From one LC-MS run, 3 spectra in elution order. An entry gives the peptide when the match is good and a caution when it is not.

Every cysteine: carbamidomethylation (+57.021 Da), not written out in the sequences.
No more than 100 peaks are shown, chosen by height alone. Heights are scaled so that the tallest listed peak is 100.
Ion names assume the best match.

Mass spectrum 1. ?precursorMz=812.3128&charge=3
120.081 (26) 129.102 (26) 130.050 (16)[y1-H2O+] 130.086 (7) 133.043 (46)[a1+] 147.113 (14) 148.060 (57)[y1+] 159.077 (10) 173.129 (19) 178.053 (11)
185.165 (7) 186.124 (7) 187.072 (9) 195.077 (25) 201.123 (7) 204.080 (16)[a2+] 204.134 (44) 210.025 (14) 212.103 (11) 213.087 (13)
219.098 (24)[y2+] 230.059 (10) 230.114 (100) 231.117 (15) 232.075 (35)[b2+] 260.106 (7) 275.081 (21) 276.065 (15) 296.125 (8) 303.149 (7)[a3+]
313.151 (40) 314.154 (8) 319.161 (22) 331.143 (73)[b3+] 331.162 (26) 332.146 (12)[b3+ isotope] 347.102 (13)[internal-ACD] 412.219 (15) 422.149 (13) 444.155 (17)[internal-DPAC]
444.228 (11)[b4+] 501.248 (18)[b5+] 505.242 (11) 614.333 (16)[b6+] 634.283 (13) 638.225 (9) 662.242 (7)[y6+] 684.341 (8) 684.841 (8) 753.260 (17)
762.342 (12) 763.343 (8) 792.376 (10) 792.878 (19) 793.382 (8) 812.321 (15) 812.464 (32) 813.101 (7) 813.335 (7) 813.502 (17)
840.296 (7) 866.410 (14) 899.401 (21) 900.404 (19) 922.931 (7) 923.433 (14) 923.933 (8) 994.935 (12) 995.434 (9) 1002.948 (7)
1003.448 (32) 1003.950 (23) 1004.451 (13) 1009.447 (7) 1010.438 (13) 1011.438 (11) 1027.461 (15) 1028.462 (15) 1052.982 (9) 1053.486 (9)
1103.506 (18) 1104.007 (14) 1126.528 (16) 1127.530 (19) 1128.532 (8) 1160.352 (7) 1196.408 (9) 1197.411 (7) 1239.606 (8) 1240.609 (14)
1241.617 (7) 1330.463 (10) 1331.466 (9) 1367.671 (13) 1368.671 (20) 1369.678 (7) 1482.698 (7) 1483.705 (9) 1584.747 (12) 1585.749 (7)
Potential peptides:
  CAVLGLCCSPDGCHADPACDAE | 90%
Bond coverage: 8 of 21
Neutral mass: 2433.917 Da

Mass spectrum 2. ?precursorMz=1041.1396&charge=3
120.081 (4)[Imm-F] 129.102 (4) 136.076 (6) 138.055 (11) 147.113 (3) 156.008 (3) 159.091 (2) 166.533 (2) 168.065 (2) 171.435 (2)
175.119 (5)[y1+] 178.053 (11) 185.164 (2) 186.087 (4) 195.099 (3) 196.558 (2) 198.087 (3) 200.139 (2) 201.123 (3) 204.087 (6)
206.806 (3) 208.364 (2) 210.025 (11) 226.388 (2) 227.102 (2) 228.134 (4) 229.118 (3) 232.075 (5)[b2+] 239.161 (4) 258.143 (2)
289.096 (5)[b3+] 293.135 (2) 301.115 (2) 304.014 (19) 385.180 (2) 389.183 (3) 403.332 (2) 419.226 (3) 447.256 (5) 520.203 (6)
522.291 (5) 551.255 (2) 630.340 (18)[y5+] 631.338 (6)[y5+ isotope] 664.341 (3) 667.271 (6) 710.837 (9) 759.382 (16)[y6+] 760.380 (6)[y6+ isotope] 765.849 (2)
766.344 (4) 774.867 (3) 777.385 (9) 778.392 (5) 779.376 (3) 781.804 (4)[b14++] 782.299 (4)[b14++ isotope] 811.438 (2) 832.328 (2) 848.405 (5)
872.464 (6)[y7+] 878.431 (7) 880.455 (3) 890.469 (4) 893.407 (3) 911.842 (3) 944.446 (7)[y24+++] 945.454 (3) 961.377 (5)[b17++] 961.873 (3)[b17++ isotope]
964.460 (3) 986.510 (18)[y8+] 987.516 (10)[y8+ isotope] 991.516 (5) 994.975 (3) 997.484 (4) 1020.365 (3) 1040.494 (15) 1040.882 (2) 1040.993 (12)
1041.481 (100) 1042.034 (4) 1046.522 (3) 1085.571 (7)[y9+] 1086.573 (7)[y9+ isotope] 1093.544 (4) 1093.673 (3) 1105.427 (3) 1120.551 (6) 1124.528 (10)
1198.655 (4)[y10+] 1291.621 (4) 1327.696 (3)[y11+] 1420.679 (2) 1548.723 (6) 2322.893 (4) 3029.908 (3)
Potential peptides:
  ACGFCQSTTGHEPEMVELVNIEPVCVR selected as M+2 | 90%
Bond coverage: 11 of 26
Neutral mass: 3120.397 Da (M+2 peak)

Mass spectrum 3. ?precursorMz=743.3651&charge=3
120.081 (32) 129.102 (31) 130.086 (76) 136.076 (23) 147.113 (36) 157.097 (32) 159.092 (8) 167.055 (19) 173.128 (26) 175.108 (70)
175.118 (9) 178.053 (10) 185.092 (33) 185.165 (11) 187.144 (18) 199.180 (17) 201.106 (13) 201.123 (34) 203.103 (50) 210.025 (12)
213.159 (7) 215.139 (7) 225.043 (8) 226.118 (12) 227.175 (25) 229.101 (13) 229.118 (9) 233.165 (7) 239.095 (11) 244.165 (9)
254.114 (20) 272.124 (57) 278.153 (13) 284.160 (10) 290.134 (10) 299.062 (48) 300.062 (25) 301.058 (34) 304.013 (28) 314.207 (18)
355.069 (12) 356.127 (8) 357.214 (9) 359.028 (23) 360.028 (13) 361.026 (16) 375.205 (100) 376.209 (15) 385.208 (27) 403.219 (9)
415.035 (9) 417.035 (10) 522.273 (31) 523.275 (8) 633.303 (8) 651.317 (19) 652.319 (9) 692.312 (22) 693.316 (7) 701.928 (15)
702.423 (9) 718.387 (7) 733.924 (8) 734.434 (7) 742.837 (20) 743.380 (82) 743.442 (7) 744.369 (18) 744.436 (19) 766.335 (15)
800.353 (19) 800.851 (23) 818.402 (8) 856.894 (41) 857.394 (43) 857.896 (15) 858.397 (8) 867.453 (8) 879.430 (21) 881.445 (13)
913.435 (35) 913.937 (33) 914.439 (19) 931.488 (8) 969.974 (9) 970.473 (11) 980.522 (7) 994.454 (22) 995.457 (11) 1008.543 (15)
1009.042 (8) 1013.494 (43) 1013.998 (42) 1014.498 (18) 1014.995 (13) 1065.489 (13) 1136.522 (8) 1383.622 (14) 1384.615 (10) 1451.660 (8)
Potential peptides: no confident match
Neutral mass: 2227.073 Da

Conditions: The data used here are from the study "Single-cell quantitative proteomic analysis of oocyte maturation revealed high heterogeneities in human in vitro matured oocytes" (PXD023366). The sample is from Homo sapiens. Recorded for this sample: material: oocyte (single cell); time: metaphase II; treatment: in vivo maturation. The sample was digested using trypsin. Tandem mass spectra were obtained on Q Exactive HF by means of HCD fragmentation.